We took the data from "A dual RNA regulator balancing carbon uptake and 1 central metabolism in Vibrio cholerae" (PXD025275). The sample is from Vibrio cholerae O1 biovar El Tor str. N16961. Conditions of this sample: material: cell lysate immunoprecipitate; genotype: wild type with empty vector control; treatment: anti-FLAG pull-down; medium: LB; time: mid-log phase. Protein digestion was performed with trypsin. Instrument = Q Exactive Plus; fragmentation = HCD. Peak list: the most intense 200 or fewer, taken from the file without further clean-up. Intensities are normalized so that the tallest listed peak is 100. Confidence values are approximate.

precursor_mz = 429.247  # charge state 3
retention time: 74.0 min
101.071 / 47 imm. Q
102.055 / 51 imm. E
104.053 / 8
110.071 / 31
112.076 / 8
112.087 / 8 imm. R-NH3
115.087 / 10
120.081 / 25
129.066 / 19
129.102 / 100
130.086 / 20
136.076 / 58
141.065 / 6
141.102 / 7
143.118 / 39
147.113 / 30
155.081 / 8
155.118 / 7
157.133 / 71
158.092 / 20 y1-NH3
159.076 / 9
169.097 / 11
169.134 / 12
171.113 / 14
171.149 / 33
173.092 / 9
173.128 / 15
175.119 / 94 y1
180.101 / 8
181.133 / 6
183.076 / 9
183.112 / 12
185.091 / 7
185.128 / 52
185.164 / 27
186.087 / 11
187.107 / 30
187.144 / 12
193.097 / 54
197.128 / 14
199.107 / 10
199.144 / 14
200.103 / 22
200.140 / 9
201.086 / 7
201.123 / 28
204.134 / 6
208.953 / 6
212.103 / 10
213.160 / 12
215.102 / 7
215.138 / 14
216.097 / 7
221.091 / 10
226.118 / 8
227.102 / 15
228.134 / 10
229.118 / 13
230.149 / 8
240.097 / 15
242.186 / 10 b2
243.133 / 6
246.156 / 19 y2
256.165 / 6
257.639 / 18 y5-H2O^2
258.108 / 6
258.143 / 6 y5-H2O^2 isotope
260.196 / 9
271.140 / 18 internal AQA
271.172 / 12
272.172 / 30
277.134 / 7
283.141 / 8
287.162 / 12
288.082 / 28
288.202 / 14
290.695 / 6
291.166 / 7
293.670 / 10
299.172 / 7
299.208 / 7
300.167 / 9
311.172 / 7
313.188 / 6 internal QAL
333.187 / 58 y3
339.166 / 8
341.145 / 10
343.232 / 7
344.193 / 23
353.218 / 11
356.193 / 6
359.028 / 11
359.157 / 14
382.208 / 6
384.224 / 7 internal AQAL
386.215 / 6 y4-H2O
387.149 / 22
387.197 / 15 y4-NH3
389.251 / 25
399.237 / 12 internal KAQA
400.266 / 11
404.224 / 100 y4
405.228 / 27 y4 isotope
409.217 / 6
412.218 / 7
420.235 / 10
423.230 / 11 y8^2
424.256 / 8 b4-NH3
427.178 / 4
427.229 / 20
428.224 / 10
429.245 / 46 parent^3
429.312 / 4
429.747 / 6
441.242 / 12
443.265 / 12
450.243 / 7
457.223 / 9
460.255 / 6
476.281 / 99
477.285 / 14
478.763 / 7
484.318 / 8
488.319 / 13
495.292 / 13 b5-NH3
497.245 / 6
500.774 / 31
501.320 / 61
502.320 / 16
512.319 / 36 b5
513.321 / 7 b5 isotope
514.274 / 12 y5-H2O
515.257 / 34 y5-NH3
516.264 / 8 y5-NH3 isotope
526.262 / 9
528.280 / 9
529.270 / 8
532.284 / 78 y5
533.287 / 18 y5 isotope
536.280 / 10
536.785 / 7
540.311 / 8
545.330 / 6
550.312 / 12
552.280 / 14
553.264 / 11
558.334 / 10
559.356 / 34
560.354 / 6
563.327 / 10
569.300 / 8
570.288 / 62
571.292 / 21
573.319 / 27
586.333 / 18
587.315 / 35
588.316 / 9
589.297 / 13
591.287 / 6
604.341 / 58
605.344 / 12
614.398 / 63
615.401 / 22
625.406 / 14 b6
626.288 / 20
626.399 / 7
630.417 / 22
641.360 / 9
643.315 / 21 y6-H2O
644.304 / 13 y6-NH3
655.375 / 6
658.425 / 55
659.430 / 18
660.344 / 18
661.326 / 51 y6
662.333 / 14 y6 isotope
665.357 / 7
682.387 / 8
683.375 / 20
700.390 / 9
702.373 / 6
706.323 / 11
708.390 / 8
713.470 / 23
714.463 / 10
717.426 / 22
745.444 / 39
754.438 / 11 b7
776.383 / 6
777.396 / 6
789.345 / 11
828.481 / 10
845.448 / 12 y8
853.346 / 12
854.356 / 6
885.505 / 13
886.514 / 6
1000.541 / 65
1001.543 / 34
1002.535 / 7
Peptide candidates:
1. IKAQALEQASAR (prob. 98%)
Molecular formula: C54H96N18O18
Theoretical neutral mass: 1284.7150 Da
Source protein: Chaperone protein Skp (skp, Q9KPW1)
Position in protein: 105-116
Species: Vibrio cholerae
Order not shown by the fragments: I1-K2, A3-Q4